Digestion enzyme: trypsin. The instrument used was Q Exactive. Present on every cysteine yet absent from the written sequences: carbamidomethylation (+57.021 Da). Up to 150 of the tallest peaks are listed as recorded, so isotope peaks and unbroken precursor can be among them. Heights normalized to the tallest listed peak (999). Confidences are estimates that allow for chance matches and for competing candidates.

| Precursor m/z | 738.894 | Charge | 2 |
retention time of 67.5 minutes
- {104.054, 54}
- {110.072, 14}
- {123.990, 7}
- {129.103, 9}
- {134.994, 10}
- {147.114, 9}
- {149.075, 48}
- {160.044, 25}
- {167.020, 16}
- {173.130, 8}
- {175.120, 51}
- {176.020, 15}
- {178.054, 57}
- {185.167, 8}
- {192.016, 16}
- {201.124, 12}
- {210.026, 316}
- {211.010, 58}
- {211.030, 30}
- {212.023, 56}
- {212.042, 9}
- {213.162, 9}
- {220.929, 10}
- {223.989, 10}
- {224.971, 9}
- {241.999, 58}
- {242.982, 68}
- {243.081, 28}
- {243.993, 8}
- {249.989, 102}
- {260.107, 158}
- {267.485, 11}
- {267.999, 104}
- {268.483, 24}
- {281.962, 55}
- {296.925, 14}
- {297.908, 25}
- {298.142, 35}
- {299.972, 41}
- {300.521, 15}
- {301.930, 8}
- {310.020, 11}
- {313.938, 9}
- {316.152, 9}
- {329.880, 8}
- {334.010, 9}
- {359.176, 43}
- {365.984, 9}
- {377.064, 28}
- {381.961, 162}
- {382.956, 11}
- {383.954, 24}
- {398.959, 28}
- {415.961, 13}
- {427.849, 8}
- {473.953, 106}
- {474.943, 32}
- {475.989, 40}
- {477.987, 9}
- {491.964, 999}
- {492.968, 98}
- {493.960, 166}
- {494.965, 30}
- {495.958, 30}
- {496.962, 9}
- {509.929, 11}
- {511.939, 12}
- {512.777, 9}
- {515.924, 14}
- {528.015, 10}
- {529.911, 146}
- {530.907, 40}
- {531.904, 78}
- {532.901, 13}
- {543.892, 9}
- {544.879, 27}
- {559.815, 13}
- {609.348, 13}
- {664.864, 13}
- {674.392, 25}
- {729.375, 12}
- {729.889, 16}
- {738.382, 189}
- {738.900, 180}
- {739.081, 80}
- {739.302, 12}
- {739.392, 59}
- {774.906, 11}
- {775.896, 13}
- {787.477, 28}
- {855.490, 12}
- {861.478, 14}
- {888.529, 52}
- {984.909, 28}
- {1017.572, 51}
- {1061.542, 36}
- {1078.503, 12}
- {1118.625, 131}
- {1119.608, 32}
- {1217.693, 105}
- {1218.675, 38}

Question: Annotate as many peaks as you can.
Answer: y1+ 175.120 | y6+ 674.392 | y7+ 787.477 | y8+ 888.529 | y9+ 1017.572 | y10+ 1118.625 | y10++ 559.815 | y11+ 1217.693 | y11++ 609.348 | b2+ 260.107 | b3+ 359.176 | y12-NH3++ 664.864 | b2-NH3+ 243.081 | precursor-H2O++ 729.889 | precursor++ 738.900 | imm M 104.054

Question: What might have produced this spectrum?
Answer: MQVTETLNSGLKR
Est. probability: 99%

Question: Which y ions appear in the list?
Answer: y1, y6, y7, y8, y9, y10 and y11.

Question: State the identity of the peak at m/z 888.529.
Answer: m/z 888.529 is y8+: the last 8 residues (TLNSGLKR), charge 1+.